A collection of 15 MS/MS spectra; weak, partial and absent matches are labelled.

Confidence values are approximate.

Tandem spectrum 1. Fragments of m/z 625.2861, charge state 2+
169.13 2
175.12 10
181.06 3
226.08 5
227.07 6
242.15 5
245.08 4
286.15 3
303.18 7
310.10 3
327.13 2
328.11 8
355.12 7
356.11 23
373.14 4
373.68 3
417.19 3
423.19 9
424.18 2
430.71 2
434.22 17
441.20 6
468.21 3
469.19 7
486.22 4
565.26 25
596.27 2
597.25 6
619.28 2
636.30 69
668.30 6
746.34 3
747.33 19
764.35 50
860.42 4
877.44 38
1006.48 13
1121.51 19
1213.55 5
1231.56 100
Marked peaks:
ion	m/z
y(5)	636.30
y(6)	764.35
y(7)	877.44
y(4)	565.26
b(3)-NH3	356.11
y(6)-NH3	747.33
y(9)	1121.51
y(3)	434.22
y(8)	1006.48
y(1)	175.12
b(3)-H2O	355.12
y(2)	303.18
b(4)-NH3	469.19
b(2)-NH3	227.07
b(6)-NH3	668.30
b(5)-NH3	597.25
b(2)-H2O	226.08
int. LQ	242.15
b(4)	486.22
b(3)	373.14
int. N[Deamidated]E	245.08
y(7)-NH3	860.42
y(2)-NH3	286.15
y(3)-NH3	417.19
b(4)-H2O	468.21
b(5)-H2O	596.27
y(7)-NH3 2+	430.71
Potential peptides:
1. QN[Deamidated]ELQAMMQR (confidence 0.99)
Molecular formula: C49H84N16O18S2 | Theoretical neutral mass: 1248.5591 Da | Bonds covered: 9 of 9

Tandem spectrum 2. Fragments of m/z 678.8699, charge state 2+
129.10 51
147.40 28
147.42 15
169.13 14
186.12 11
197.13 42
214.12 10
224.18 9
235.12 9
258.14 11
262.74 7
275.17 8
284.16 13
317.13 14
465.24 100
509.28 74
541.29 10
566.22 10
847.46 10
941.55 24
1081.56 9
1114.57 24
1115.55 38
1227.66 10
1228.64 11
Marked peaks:
ion	m/z
y(4)	509.28
y(1)-H2O	129.10
y(9)	1114.57
y(2)-NH3	258.14
b(7)	847.46
b(9) 2+	541.29
y(10)	1227.66
b(2)-H2O	224.18
b(9)	1081.56
y(2)	275.17
Potential peptides:
1. KLSEEFLPHQK selected as M+1 (confidence 0.80)

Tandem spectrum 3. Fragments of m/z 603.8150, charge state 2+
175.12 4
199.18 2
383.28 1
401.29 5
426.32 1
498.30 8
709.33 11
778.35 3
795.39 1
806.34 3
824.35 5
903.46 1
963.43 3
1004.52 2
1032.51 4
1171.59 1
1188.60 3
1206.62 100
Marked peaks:
ion	m/z
p	1206.62
y(6)	709.33
b(4)	498.30
y(7)	824.35
y(1)	175.12
b(9)	1032.51
y(8)-NH3	963.43
y(7)-H2O	806.34
a(9)	1004.52
a(2)	199.18
b(3)	383.28
b(8)	903.46
Potential peptides:
1. LLRN[Deamidated]GNYAER (confidence 0.90)
Molecular formula: C51H83N17O17 | Theoretical neutral mass: 1205.6153 Da | Bonds covered: 4 of 9

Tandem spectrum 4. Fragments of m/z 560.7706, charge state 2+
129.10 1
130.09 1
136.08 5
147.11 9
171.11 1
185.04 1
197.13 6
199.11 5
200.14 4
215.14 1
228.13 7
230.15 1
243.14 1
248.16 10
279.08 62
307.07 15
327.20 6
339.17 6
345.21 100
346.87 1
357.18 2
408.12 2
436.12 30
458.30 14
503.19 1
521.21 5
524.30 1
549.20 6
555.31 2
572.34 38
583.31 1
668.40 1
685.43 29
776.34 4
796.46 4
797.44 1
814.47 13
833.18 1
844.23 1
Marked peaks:
ion	m/z
y(3)	345.21
a(2)	279.08
y(5)	572.34
b(3)	436.12
y(6)	685.43
b(2)	307.07
y(4)	458.30
y(7)	814.47
y(2)	248.16
y(1)	147.11
int. IN	228.13
y(3)-H2O	327.20
b(4)	549.20
int. EIN-H2O	339.17
a(4)	521.21
Y immonium	136.08
int. PT	199.11
b(6)	776.34
y(7)-H2O	796.46
int. IN-CO	200.14
int. EIN	357.18
a(3)	408.12
y(5)-NH3	555.31
int. PT-CO	171.11
y(1)-H2O	129.10
y(2)-H2O	230.15
y(7)-NH3	797.44
y(6)-NH3	668.40
int. EI-CO	215.14
int. EI	243.14
y(1)-NH3	130.09
Potential peptides:
1. C[Pyro-carbamidomethyl]YEINIPTK (confidence 0.75)

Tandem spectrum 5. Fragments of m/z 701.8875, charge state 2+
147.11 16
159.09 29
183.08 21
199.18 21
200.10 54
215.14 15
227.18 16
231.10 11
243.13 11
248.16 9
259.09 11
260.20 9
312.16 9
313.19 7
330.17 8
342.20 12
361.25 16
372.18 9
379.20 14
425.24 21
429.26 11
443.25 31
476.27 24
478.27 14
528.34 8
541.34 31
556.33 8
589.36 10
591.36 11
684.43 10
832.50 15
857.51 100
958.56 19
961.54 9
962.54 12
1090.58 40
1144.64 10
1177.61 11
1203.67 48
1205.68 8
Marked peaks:
ion	m/z
b(2)	200.10
y(10)	1203.67
y(9)	1090.58
b(2)-NH3	183.08
y(1)	147.11
y(7)	832.50
y(4)	478.27
y(3)	379.20
y(5)	591.36
int. LEE	372.18
y(8)	961.54
y(2)	248.16
b(3)	313.19
Potential peptides:
1. AQLEELQIVMTK (confidence 0.99)
Molecular formula: C61H107N15O20S | Theoretical neutral mass: 1401.7538 Da | Bonds covered: 9 of 11

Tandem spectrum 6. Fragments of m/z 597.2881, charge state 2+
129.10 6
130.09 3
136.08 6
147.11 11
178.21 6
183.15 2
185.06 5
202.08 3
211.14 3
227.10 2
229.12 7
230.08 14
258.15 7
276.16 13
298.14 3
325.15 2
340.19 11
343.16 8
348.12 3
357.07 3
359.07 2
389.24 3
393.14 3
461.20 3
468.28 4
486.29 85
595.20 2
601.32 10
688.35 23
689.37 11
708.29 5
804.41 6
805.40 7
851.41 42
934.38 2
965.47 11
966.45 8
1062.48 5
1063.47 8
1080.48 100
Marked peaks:
ion	m/z
y(9)	1080.48
y(4)	486.29
y(7)	851.41
y(6)	688.35
int. N[Deamidated]N	230.08
y(2)	276.16
int. PLE	340.19
y(1)	147.11
y(5)	601.32
y(9)-NH3	1063.47
b(3)	343.16
y(2)-H2O	258.15
b(2)	229.12
Y immonium	136.08
y(1)-H2O	129.10
b(6)	708.29
y(9)-H2O	1062.48
y(4)-H2O	468.28
int. PL	211.14
y(3)	389.24
int. N[Deamidated]NY	393.14
int. N[Deamidated]N-CO	202.08
y(1)-NH3	130.09
b(3)-H2O	325.15
int. PL-CO	183.15
Potential peptides:
1. IN[Deamidated]NYSDPLEK (confidence 0.95)
2. INN[Deamidated]YSDPLEK (confidence 0.05)
The doubt is over which residue is modified.
Molecular formula: C52H80N12O20 | Theoretical neutral mass: 1192.5612 Da | Bonds covered: 9 of 9

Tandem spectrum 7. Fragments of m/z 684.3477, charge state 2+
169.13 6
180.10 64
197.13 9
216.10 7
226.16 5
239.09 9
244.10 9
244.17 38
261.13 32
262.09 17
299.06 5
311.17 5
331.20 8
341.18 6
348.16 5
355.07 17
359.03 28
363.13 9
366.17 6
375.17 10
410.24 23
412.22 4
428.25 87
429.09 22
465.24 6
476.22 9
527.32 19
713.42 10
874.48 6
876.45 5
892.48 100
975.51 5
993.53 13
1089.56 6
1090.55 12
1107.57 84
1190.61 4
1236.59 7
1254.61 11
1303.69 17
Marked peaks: no assignments
Potential peptides: no confident match

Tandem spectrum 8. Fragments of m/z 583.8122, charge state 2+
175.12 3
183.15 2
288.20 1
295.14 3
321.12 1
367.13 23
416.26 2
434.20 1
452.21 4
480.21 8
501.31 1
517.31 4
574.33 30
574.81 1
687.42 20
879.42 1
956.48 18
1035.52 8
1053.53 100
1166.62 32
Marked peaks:
ion	m/z
y(10)	1053.53
p	1166.62
y(5)	574.33
int. PD[Dehydrated]GD	367.13
y(6)	687.42
y(9)	956.48
y(10)-H2O	1035.52
b(5)	480.21
a(5)	452.21
y(4)	517.31
y(1)	175.12
y(3)	416.26
a(2)	183.15
y(2)	288.20
p-H2O 2+	574.81
b(9)	879.42
Potential peptides:
1. IPD[Dehydrated]GDLGTQLR (confidence 0.45)
2. IPDGD[Dehydrated]LGTQLR (confidence 0.45)
The doubt is over which residue is modified.

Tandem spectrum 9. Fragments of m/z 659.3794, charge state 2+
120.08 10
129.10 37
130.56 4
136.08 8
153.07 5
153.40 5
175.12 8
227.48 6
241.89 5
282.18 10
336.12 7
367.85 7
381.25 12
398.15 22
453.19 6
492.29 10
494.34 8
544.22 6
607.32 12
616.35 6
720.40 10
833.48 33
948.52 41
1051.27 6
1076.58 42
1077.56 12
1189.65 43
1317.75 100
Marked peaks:
ion	m/z
p	1317.75
y(10)	1189.65
y(9)	1076.58
y(8)	948.52
y(7)	833.48
y(5)	607.32
y(6)	720.40
y(4)	492.29
F immonium	120.08
y(1)	175.12
Potential peptides:
1. KLQDLLDGFIR (confidence 0.99)
Molecular formula: C60H100N16O17 | Theoretical neutral mass: 1316.7452 Da | Bonds covered: 8 of 10 | Termini: one end was not made by the enzyme

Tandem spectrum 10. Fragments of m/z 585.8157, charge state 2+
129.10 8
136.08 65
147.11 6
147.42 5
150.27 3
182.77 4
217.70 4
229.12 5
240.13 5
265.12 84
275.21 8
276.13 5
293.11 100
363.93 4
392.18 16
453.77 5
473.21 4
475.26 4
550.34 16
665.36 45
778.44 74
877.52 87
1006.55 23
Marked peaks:
ion	m/z
b(2)	293.11
y(7)	877.52
a(2)	265.12
y(6)	778.44
Y immonium	136.08
y(5)	665.36
y(8)	1006.55
b(3)	392.18
y(4)	550.34
y(2)	275.21
y(1)-H2O	129.10
y(1)	147.11
int. FQ	276.13
int. EV	229.12
int. VLDF	475.26
Potential peptides:
1. YEVLDFQKK selected as M+1 (confidence 0.99)
Molecular formula: C55H84N12O16 | Theoretical neutral mass: 1168.6128 Da | Bonds covered: 7 of 8

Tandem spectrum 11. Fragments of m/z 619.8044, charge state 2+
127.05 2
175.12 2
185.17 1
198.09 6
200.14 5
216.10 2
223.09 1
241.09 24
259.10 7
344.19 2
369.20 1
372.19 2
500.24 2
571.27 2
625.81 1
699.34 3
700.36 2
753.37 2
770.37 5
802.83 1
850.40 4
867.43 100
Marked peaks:
ion	m/z
y(8)	867.43
b(2)-H2O	241.09
b(2)	259.10
y(7)	770.37
y(8)-NH3	850.40
y(6)	699.34
b(3)	372.19
a(3)	344.19
y(1)	175.12
y(5)	571.27
y(4)	500.24
y(3)	369.20
Potential peptides:
1. [Carbamyl]-TNLPAQAMGHR (confidence 0.90)
Molecular formula: C50H83N19O16S | Theoretical neutral mass: 1237.5986 Da | Bonds covered: 8 of 10

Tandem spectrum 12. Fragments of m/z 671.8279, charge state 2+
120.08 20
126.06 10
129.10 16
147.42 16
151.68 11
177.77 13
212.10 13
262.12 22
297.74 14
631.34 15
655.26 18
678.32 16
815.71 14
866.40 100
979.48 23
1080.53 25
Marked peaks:
ion	m/z
y(7)	866.40
y(9)	1080.53
y(8)	979.48
b(2)	262.12
F immonium	120.08
y(5)	678.32
Potential peptides:
1. FNTISTPNEYR selected as M+1 (confidence 0.90)
Molecular formula: C59H88N16O20 | Theoretical neutral mass: 1340.6361 Da | Bonds covered: 4 of 10

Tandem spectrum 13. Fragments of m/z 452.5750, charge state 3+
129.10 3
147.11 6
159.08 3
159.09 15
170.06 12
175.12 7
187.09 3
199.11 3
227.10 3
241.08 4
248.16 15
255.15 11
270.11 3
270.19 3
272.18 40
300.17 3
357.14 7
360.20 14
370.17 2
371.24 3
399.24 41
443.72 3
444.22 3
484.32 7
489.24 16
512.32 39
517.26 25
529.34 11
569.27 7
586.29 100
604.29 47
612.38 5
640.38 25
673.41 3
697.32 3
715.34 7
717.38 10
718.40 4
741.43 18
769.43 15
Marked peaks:
ion	m/z
y(5)	586.29
b(3)	399.24
b(4)	512.32
b(5)	640.38
a(6)	741.43
y(4)	489.24
b(6)	769.43
y(3)	360.20
y(6)	715.34
y(5)-NH3	569.27
a(4)	484.32
y(1)	175.12
a(5)	612.38
int. EP	227.10
b(2)	270.19
y(6)-H2O	697.32
int. EP-CO	199.11
Potential peptides:
1. RIEIQEPEANR selected as M+1 (confidence 0.99)
Molecular formula: C56H95N19O20 | Theoretical neutral mass: 1353.7001 Da | Bonds covered: 8 of 10

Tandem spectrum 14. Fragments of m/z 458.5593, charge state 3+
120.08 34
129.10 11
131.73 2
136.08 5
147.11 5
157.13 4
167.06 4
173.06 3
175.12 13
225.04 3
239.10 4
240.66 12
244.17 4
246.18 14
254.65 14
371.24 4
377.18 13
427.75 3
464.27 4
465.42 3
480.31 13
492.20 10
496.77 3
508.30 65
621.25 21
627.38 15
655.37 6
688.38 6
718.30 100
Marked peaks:
ion	m/z
y(6)	718.30
b(4)	508.30
F immonium	120.08
y(5)	621.25
b(4) 2+	254.65
a(4)	480.31
y(1)	175.12
y(3)	377.18
y(4)	492.20
b(5)	655.37
b(3)	371.24
Potential peptides:
1. RLTHFPEDSDR selected as M+1 (confidence 0.99)
Molecular formula: C58H89N19O20 | Theoretical neutral mass: 1371.6531 Da | Bonds covered: 7 of 10

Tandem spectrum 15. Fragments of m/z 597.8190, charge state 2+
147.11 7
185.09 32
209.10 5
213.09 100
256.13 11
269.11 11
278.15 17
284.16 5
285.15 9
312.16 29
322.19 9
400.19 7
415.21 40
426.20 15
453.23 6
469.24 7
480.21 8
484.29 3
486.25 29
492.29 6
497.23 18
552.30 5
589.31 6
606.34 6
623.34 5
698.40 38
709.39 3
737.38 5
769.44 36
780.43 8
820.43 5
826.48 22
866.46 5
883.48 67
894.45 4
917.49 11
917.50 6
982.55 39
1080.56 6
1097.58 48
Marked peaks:
ion	m/z
b(2)	213.09
y(8)	883.48
y(10)	1097.58
y(3)	415.21
y(9)	982.55
y(6)	698.40
y(7)	769.44
a(2)	185.09
b(3)	312.16
y(4)	486.25
b(5)	497.23
y(2)	278.15
b(4)	426.20
int. HM	269.11
b(9)	917.49
int. LAH	322.19
int. VNA	285.15
b(5)-NH3	480.21
b(8)	780.43
a(5)	469.24
y(1)	147.11
int. DVNA	400.19
int. LAHM	453.23
p-NH3 2+	589.31
y(10)-NH3	1080.56
y(8)-NH3	866.46
a(3)	284.16
int. AH	209.10
b(7)	709.39
Potential peptides:
1. PDVNAVLAHMK (confidence 0.99)
Molecular formula: C52H87N15O15S | Theoretical neutral mass: 1193.6227 Da | Bonds covered: 9 of 10 | Termini: one end was not made by the enzyme

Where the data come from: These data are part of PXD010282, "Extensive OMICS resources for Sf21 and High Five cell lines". Species in the dataset: Spodoptera frugiperda and Trichoplusia ni. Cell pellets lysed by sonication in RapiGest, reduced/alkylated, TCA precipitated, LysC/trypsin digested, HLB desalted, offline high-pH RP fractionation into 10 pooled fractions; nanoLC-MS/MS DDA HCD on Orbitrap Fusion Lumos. Digest: trypsin. The software merged each recognised isotope cluster into one peak at charge 1.